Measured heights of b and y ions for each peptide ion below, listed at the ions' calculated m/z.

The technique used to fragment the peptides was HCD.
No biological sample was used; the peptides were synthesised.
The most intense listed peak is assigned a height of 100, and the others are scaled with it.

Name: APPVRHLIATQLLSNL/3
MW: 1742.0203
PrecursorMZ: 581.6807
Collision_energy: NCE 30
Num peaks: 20
132.102 10 y1
169.097 7 b2
246.145 12 y2
333.177 8 y3
386.235 4 b7²⁺
442.777 6 b8²⁺
446.261 1 y4
478.295 6 b9²⁺
521.319 2 b5
528.819 10 b10²⁺
592.849 100 b11²⁺
649.391 92 b12²⁺
705.933 22 b13²⁺
749.449 11 b14²⁺
771.462 7 b7
806.470 6 b15²⁺
884.547 9 b8
955.584 4 b9
1056.631 3 b10
1297.774 2 b12

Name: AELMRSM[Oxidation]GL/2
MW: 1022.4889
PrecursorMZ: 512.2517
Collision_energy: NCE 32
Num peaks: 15
132.102 10 y1
189.123 14 y2
201.087 83 b2
314.171 10 b3
336.159 2 y3
412.212 5 y7²⁺
423.191 2 y4
579.292 25 y5
601.313 9 b5
688.345 4 b6
710.332 71 y6
823.416 100 y7
835.380 9 b7
892.402 6 b8
952.459 7 y8

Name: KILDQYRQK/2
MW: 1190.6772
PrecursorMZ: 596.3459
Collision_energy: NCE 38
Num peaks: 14
147.113 4 y1
242.186 7 b2
275.171 2 y2
355.270 3 b3
431.272 5 y3
470.297 3 b4
475.756 4 y7²⁺
532.298 5 y8²⁺
722.394 44 y5
837.421 43 y6
917.520 3 b7
950.505 100 y7
1045.579 2 b8
1063.589 39 y8

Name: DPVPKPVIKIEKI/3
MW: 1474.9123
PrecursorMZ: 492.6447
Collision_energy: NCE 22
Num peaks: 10
132.102 7 y1
213.087 9 b2
312.155 17 b3
470.315 4 y8²⁺
502.324 4 y4
582.889 100 y10²⁺
630.419 2 y5
632.424 11 y11²⁺
672.916 11 b12²⁺
939.624 9 y8

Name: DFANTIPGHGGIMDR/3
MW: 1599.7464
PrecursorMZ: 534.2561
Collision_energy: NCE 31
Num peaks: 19
175.119 15 y1
263.103 37 b2
334.140 6 b3
393.190 21 y7²⁺
421.186 3 y3
421.701 7 y8²⁺
470.227 97 y9²⁺
526.769 12 y10²⁺
549.230 2 b5
577.293 3 y11²⁺
591.292 6 y5
634.314 6 y12²⁺
648.313 20 y6
662.314 1 b6
669.833 6 y13²⁺
785.372 5 y7
842.394 7 y8
939.447 100 y9
1052.531 2 y10

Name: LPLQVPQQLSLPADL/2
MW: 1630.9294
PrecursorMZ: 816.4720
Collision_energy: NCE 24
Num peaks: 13
247.129 3 y2
318.166 1 y3
415.219 100 y4
452.287 1 b4
528.303 6 y5
551.355 11 b5
615.335 2 y6
776.466 2 b7
904.525 4 b8
1017.609 7 b9
1081.589 4 y10
1104.641 6 b10
1217.725 46 b11

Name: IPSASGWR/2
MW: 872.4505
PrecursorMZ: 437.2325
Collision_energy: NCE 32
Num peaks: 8
175.119 4 y1
211.144 6 b2
380.690 100 y7²⁺
418.220 5 y3
505.252 15 y4
576.289 29 y5
663.321 85 y6
760.374 40 y7

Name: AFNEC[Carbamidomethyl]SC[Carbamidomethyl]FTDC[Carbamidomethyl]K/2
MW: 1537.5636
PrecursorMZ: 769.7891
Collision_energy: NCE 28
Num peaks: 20
147.113 11 y1
219.113 39 b2
307.143 63 y2
333.156 28 b3
422.170 33 y3
462.198 20 b4
523.218 42 y4
539.194 6 y8²⁺
603.715 2 y9²⁺
622.229 5 b5
660.736 24 y10²⁺
670.286 31 y5
709.261 2 b6
734.271 5 y11²⁺
830.317 34 y6
869.292 2 b7
917.349 85 y7
1077.380 100 y8
1206.422 45 y9
1320.465 48 y10

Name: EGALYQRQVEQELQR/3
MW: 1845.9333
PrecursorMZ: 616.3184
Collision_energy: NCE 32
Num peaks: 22
175.119 14 y1
187.071 10 b2
258.108 14 b3
303.178 5 y2
371.193 3 b4
416.262 11 y3
473.741 1 b8²⁺
545.304 13 y4
587.796 2 b10²⁺
593.320 20 y9²⁺
657.350 53 y10²⁺
673.363 26 y5
738.881 100 y11²⁺
795.423 32 y12²⁺
802.405 25 y6
818.416 2 b7
830.942 13 y13²⁺
859.453 13 y14²⁺
901.474 6 y7
946.474 2 b8
1029.532 3 y8
1174.585 1 b10

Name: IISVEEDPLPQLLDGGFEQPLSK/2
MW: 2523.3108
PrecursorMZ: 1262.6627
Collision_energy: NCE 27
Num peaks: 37
147.113 2 y1
227.175 12 b2
234.145 11 y2
314.207 10 b3
347.229 2 y3
413.276 6 b4
444.282 74 y4
542.318 13 b5
572.340 10 y5
671.361 8 b6
701.383 11 y6
764.904 14 y14²⁺
786.388 48 b7
848.451 6 y7
869.972 15 y16²⁺
883.441 17 b8
905.473 6 y8
927.486 4 y17²⁺
962.494 29 y9
992.007 2 y18²⁺
996.525 38 b9
1056.528 4 y19²⁺
1077.521 27 y10
1106.063 2 y20²⁺
1149.579 4 y21²⁺
1190.605 19 y11
1221.636 6 b11
1303.689 12 y12
1334.720 5 b12
1431.748 3 y13
1447.804 3 b13
1528.801 100 y14
1562.831 2 b14
1641.885 4 y15
1738.937 43 y16
1853.964 9 y17
1983.007 4 y18